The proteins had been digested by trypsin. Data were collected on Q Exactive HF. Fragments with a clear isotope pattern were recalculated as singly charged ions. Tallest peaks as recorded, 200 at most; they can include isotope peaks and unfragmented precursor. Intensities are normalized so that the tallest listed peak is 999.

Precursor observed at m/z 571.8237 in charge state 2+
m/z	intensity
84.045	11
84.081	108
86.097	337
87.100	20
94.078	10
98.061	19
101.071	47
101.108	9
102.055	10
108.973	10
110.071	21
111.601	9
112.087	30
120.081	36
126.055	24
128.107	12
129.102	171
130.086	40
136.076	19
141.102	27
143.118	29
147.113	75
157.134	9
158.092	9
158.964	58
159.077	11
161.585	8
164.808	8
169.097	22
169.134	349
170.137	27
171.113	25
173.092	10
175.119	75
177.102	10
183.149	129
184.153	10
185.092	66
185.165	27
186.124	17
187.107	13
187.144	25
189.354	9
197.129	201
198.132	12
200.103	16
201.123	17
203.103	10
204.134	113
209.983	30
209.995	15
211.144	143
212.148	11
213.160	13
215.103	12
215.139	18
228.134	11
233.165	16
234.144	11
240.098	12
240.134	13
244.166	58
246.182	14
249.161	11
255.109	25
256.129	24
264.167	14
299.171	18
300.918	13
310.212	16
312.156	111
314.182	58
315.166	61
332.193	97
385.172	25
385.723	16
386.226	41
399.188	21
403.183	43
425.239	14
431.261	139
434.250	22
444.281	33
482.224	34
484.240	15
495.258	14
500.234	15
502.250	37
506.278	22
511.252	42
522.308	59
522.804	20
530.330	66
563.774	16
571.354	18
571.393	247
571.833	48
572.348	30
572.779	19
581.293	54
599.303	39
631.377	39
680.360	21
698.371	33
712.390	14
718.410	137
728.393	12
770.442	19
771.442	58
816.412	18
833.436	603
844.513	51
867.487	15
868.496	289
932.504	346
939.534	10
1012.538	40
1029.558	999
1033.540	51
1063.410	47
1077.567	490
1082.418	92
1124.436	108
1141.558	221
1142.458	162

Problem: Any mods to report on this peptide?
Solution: No modification to report.

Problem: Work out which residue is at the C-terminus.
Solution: K, that is, lysine.

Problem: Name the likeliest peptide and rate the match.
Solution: IPVDSTVVQGK
Confidence in the match: high, 99%

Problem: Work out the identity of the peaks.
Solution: y1 = 147.113, y2 = 204.134, y3 = 332.193, y4 = 431.261, y5 = 530.330, y6 = 631.377, y7 = 718.410, y8 = 833.436, y9 = 932.504, y10 = 1029.558, b2 = 211.144, b3 = 310.212, b4 = 425.239, b7 = 712.390, y1-H2O = 129.102, y1-NH3 = 130.086, y2-H2O = 186.124, y2-NH3 = 187.107, y3-H2O = 314.182, y3-NH3 = 315.166, y8-NH3 = 816.412, y10-NH3 = 1012.538, y10-H2O 2+ = 506.278, a2 = 183.149, internal PV-CO = 169.134, internal PV = 197.129, internal TV = 201.123, internal VD = 215.103, internal VQ = 228.134, internal PVD = 312.156, internal PVDS = 399.188, internal VDST = 403.183, internal PVDST = 500.234, internal PVDSTV = 599.303, imm. Q-NH3 = 84.045, imm. K-NH3 = 84.081, imm. L/I = 86.097, imm. Q = 101.071, imm. K = 101.108, imm. L/I M+1 = 87.100, internal PV-CO M+1 = 170.137, a2 M+1 = 184.153, internal PV M+1 = 198.132, b2 M+1 = 212.148

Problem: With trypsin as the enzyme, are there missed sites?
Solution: Zero missed sites.

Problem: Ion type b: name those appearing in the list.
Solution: b2, b3, b4 and b7.

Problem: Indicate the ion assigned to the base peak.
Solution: The identity of the m/z 1029.558 peak is y10: the last 10 residues (PVDSTVVQGK), charge 1+.

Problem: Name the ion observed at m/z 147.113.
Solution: m/z 147.113 corresponds to y1, i.e. the last residue (K), charge 1+.